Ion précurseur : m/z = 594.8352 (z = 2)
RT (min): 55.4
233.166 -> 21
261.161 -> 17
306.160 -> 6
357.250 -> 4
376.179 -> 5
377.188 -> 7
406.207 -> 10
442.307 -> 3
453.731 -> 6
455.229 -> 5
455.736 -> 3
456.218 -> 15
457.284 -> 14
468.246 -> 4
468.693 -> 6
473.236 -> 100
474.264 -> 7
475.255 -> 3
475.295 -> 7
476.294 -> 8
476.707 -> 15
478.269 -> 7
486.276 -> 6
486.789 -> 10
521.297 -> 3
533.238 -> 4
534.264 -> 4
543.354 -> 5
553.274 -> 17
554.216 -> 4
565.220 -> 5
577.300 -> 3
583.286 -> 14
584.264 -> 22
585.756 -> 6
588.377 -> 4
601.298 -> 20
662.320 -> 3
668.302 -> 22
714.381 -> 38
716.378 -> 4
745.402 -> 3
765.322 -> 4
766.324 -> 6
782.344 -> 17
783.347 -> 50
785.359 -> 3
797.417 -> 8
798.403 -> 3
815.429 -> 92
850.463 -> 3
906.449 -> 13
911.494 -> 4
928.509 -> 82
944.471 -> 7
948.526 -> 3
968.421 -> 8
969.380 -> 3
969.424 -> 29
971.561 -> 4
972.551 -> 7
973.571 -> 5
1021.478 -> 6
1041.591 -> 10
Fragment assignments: 376.18 [y3 +NDK], 473.24 [y4 +P], 601.30 [y5 +Q], 714.38 [y6 +L], 815.43 [y7 +T], 928.51 [y8 +I], 1041.59 [y9 +L], 521.30 [y9++], 261.16 [b2 +FL], 475.30 [b4 +IT], 588.38 [b5 +L], 455.23 [y4-H2O], 456.22 [y4-NH3], 583.29 [y5-H2O], 584.26 [y5-NH3], 797.42 [y7-H2O], 798.40 [y7-NH3], 911.49 [y8-NH3], 457.28 [b4-H2O], 233.17 [a2]
Assignment: FLITLQPNDK
Est. probability: 0.50
Alternative assignments: FLLTLQPNDK (0.50)
Leucine and isoleucine cannot be told apart here.
Neutral mass: 1187.656 Da

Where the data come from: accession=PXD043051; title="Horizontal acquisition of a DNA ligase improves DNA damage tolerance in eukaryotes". The sample was sourced from Adineta vaga. Sample conditions: material: whole animal soluble protein extract. The peptides come from proteins digested with trypsin. Acquisition was done on timsTOF Pro.